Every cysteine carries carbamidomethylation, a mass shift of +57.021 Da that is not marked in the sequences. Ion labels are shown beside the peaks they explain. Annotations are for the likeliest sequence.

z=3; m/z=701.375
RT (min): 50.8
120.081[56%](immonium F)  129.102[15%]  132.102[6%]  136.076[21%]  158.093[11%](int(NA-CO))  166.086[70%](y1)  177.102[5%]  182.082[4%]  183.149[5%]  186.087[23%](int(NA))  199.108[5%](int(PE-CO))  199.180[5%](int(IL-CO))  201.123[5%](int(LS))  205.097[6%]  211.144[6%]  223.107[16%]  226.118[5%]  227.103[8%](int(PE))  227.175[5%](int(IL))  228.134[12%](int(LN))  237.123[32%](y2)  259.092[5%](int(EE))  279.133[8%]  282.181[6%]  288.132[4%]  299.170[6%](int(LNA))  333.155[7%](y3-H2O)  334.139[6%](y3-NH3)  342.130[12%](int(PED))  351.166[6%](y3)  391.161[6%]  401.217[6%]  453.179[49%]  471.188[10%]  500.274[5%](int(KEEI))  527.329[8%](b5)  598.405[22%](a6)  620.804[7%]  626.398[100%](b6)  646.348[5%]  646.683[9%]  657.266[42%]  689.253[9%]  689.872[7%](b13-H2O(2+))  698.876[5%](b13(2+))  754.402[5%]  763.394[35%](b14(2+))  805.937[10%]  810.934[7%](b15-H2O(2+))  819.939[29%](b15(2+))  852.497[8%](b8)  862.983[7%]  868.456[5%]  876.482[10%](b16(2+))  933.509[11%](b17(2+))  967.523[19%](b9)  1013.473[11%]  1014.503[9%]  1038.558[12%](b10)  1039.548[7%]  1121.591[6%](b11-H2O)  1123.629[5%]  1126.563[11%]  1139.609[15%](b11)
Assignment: IRLSGVPEDATKEEILNAF
Confidence: 0.99
Alternative assignments: none found
Modifications: none
Calculated mass: 2101.1055 Da
Explained intensity: 64%
Bond coverage: 12 of 18
Protein: RNA-binding protein 6 (RBM6, P78332)
Protein positions: 458-476

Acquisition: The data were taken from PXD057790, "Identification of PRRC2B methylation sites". The sample was prepared from Homo sapiens. The study asks whether arginines in the RG-rich regions of the human RNA-binding protein PRRC2B are methylated. HA-tagged PRRC2B was immunoprecipitated from transfected HEK 293T cells, digested with chymotrypsin and analysed by LC-MS/MS to map methylated arginines. The sample: strain: HEK 293T; extract: chymotrypsin digest. The sample was digested using chymotrypsin. MS instrument: Q Exactive | fragmentation: HCD.